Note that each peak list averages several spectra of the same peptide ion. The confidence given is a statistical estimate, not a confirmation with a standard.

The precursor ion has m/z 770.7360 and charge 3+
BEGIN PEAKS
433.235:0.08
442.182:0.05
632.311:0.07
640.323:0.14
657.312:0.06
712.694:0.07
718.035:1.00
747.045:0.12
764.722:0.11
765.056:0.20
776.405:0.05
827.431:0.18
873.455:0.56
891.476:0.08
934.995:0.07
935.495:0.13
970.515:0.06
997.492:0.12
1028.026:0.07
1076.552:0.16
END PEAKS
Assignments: 718.04 y20³⁺ | 873.46 y8 | 765.06 parent-NH3³⁺ | 827.43 y15²⁺ | 1076.55 y20²⁺ | 935.50 y17²⁺ isotope | 747.05 y21³⁺ | 764.72 parent-H2O³⁺ | 891.48 y16²⁺ | 433.24 y4 | 935.00 y17²⁺ | 1028.03 y19²⁺ | 970.52 y18²⁺ | 657.31 b7 | 442.18 b5 | 776.41 y7
Top candidate: ASPDASKPQIEANKPTLETNAK
Confidence in the match: 90%
Modified residues: none
Chemical formula: C98H164N28O36
Monoisotopic mass: 2309.1863 Da
Matched intensity: 88%
Bond coverage: 10 of 21
Residues whose order the peaks leave open: P8-K14, T16-E18, T19-K22

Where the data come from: In terms of species, the sample is from Zea mays. Ions fragmented via CID.